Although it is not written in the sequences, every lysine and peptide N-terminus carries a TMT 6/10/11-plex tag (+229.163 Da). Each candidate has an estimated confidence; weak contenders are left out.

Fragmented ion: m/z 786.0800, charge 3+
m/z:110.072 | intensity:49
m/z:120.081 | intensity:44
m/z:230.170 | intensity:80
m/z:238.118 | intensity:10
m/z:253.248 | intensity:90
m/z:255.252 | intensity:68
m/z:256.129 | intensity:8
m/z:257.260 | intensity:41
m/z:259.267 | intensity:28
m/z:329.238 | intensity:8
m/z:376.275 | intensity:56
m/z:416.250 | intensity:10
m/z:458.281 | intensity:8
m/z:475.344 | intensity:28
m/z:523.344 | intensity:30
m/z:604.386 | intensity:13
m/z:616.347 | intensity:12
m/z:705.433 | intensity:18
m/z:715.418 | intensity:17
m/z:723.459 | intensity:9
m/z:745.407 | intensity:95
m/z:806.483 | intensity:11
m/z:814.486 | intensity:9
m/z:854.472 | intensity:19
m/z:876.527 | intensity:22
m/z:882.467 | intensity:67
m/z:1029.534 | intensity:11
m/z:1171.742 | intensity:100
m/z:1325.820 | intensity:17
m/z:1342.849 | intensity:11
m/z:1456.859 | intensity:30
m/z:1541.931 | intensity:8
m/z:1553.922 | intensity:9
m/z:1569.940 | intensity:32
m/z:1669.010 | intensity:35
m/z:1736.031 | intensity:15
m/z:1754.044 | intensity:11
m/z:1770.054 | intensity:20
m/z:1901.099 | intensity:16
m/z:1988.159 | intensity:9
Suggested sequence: WTLDHFFNDNNSLFK
Confidence: 0.99
Modifications: only the fixed ones; Calculated monoisotopic mass: 2355.2054 Da; Mass error: +5.4 ppm; Share of listed intensity explained: 40%; Bonds covered: 7 of 14; Protein: UspA domain-containing protein (KIW84_064518, A0A9D4WBX2); Residues: 31-45; Organism: Pisum sativum; Neutral mass: 2355.218 Da; Residues the ladder does not order: T2-D4, F7-N11, S12-L13
Peaks accounted for: 110.072 (imm H) | 120.081 (imm F) | 230.170 (intact tag) | 376.275 (y1) | 416.250 (b1) | 523.344 (y2) | 723.459 (y4) | 745.407 (b4) | 854.472 (a5) | 882.467 (b5) | 1029.534 (b6)

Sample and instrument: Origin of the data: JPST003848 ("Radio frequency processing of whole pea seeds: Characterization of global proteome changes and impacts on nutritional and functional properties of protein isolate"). The sample analysed here came from Lathyrus oleraceus subsp. oleraceus. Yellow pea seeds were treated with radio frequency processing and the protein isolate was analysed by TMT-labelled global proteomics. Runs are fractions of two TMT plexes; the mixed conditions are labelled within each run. The sample: material: seed protein isolate. Proteolysis was carried out with trypsin. The peptides were measured on Q Exactive.